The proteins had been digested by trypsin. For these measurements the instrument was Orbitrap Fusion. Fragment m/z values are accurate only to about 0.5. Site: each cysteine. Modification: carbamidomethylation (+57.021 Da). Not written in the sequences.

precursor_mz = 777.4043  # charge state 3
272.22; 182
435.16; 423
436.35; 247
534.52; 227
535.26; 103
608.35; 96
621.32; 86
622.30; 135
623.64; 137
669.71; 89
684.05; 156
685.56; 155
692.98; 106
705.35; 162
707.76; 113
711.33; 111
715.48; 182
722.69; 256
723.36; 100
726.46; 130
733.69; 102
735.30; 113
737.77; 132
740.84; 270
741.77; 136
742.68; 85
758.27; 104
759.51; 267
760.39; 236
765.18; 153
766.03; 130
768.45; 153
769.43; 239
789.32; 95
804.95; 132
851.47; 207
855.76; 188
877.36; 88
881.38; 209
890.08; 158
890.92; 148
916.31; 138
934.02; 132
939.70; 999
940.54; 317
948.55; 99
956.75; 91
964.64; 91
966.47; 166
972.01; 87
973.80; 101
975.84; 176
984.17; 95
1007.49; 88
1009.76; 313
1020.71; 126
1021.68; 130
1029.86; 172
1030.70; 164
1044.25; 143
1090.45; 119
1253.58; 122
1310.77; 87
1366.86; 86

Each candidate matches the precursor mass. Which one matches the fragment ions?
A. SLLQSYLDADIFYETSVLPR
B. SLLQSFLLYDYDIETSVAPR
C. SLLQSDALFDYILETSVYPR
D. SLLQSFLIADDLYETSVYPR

Answer: C, SLLQSDALFDYILETSVYPR. Tally of matched b and y ions: 4 for A, 4 for B, 12 for C and 8 for D.

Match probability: 0.99
Explained peaks:
ion	m/z
y2+	272.22
y3+	435.16
y4+	534.52
y6+	722.69
y7+	851.47
y8+	964.64
b7+	715.48
b10+	1090.45
b11+	1253.58
b12+	1366.86
b12++	684.05
b13++	740.84
b14++	804.95
b15++	855.76
b17++	948.55
b16-H2O++	890.08
b17-H2O++	939.70
y5+ or y10++	621.32